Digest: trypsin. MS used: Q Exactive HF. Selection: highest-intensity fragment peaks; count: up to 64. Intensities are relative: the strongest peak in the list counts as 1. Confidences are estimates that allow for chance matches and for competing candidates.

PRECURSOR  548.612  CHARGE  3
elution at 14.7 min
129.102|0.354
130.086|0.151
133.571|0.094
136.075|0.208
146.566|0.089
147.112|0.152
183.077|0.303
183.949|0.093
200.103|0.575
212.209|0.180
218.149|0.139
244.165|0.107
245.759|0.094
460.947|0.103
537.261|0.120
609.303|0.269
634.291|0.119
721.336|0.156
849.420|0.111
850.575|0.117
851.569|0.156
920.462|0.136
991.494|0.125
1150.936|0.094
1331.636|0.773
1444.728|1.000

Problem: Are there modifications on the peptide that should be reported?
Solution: Nope.

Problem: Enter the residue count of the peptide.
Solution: It contains 17 residues.

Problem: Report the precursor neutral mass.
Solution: Take the m/z, subtract 1.00728, multiply what remains by 3, and you get 1642.814 Da.

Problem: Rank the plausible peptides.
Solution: AQLGGPEAAKSDETAAK
Confidence: very high

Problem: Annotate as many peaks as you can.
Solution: [(129.102, "y1-H2O"), (130.086, "y1-NH3"), (147.112, "y1"), (183.077, "b2-NH3"), (200.103, "b2"), (218.149, "y2"), (609.303, "y12 2+"), (721.336, "y7"), (849.420, "y8"), (920.462, "y9"), (991.494, "y10"), (1331.636, "y14"), (1444.728, "y15")]

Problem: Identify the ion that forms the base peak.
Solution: The peak at m/z 1444.728 belongs to y15, i.e. the last 15 residues (LGGPEAAKSDETAAK), charge 1+.

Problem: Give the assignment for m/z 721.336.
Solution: Peak m/z 721.336 -> y7: the last 7 residues (SDETAAK), charge 1+.

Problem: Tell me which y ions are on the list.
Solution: y1, y2, y7, y8, y9, y10, y12, y14 and y15.

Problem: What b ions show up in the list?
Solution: b2.